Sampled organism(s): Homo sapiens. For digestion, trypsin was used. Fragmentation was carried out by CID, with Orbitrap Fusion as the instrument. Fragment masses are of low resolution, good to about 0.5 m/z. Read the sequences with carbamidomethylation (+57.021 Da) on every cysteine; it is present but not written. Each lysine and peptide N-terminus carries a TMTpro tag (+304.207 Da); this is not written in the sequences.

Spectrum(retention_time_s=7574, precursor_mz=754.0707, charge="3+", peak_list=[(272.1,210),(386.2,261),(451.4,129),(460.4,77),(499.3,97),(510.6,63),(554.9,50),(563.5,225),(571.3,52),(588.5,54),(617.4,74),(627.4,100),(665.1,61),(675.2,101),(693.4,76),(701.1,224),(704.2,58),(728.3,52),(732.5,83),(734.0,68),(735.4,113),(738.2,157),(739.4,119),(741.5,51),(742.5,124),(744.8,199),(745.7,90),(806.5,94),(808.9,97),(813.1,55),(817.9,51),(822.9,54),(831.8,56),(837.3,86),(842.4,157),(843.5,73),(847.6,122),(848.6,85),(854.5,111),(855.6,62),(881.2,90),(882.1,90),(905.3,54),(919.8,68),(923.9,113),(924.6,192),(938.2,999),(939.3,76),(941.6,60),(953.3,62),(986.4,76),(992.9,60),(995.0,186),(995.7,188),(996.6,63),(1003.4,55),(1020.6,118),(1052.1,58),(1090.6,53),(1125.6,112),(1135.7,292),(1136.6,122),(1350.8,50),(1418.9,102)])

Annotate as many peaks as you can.
272.1 -> y2, 386.2 -> y3, 499.3 -> y4, 627.4 -> y5, 842.4 -> y7, 941.6 -> y8, 1125.6 -> y10, 563.5 -> y10 2+, 675.2 -> b3, 806.5 -> b4, 1020.6 -> b6, 1135.7 -> b7, 1418.9 -> b10, 938.2 -> b14 2+, 995.0 -> b15 2+, 701.1 -> b10-H2O 2+, 843.5 -> y7 isotope, 1136.6 -> b7 isotope

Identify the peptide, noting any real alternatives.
{"QLEMLTDPSVSQQINPR": "confident, 99%"}

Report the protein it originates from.
HAUS augmin-like complex subunit 3 (HAUS3, Q68CZ6), residues 422 to 438.

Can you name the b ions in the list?
b3, b4, b6, b7, b10, b14 and b15.